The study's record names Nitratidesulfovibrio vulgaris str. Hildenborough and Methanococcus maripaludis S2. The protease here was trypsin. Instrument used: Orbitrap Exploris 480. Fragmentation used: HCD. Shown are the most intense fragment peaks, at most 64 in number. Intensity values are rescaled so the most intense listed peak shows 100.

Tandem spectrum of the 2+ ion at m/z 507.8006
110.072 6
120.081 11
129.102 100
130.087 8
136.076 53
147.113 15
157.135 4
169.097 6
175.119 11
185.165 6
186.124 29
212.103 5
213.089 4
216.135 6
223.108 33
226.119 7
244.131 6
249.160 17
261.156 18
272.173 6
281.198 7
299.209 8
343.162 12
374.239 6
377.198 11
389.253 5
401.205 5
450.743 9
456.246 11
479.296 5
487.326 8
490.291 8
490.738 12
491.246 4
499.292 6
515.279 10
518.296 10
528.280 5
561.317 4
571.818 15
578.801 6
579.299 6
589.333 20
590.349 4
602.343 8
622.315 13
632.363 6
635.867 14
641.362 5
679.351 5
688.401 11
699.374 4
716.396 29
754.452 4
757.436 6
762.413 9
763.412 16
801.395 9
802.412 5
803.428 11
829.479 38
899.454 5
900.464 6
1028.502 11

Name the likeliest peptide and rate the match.
- GKINDLLNK	0.99

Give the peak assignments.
[(147.113, "y1"), (261.156, "y2"), (374.239, "y3"), (487.326, "y4"), (716.396, "y6"), (829.479, "y7"), (479.296, "y8^2"), (186.124, "b2"), (299.209, "b3"), (528.280, "b5"), (641.362, "b6"), (754.452, "b7"), (129.102, "y1-H2O"), (130.087, "y1-NH3"), (244.131, "y2-NH3"), (699.374, "y6-NH3"), (169.097, "b2-NH3"), (281.198, "b3-H2O"), (499.292, "precursor-NH3^2"), (343.162, "int. IND"), (456.246, "int. INDL")]

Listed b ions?
b2, b3, b5, b6 and b7.

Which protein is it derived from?
Large ribosomal subunit protein uL30 (rpl30, Q6LXD2, Methanococcus maripaludis), residues 144 to 152.